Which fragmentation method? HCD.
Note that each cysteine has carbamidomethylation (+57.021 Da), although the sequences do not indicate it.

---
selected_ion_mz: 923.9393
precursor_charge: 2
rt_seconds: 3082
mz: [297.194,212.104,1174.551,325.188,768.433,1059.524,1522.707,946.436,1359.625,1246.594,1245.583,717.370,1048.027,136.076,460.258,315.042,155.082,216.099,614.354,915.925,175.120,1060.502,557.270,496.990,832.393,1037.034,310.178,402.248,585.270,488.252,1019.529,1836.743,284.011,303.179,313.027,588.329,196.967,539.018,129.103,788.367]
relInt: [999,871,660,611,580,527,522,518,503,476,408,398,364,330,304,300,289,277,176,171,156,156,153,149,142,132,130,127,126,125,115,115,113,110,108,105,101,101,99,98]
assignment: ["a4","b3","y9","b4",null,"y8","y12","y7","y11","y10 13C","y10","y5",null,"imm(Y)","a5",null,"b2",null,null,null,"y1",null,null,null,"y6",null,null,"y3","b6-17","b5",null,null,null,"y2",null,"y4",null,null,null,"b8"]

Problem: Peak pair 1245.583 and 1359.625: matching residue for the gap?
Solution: Observed difference: 114.042. Matching residue: asparagine (N). Residue mass: 114.043.

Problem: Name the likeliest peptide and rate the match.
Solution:
- PGGIYNADLNDEWVQR | 99%